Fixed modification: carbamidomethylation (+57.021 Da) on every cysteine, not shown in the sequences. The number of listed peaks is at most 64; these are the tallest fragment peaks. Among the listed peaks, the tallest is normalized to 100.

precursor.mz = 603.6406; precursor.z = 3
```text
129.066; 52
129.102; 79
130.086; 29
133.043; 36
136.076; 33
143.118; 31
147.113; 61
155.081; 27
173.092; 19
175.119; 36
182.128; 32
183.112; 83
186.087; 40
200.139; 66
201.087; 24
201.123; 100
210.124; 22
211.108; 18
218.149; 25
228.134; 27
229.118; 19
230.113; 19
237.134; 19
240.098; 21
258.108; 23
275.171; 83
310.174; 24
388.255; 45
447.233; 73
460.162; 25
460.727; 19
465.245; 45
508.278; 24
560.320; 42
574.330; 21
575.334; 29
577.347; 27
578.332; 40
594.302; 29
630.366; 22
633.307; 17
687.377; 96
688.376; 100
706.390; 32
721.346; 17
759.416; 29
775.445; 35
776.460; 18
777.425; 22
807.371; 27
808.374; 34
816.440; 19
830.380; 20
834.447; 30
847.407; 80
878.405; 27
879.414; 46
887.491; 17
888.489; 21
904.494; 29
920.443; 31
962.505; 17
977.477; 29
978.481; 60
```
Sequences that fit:
1. EVVHIQAGQCGNQIGAK - 0.99
Modifications: only the fixed ones
Intensity explained: 58%
Bond coverage: 12 of 16
Precursor neutral mass: 1807.900 Da
Residues the ladder does not order: E1-V2, V3-H4, G11-Q13
Fragment ions: b6-H2O = 688.38, a2 = 201.12, y7 = 687.38, y3 = 275.17, y8 = 847.41, y1-H2O = 129.10, b4-H2O = 447.23, y2-H2O = 200.14, y1 = 147.11, internal-AG = 129.07, y4 = 388.26, b4 = 465.25, b5-H2O = 560.32, internal-GQ = 186.09, b5 = 578.33, C(cam) immonium = 133.04, b6 = 706.39, b8 = 834.45, y1-NH3 = 130.09, b7-H2O = 759.42, internal-QCGN = 460.16, y2 = 218.15, b3-H2O = 310.17, b7 = 777.43, y8-NH3 = 830.38, internal-VH = 237.13, b8-H2O = 816.44, b2 = 229.12, b2-H2O = 211.11, b9 = 962.51

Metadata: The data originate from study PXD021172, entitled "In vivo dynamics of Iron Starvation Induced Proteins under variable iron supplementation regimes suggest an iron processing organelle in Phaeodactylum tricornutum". The sample originates from Phaeodactylum tricornutum. Sample details: material: cells. The protein sample was treated with trypsin for digestion. Measured on Q Exactive Plus.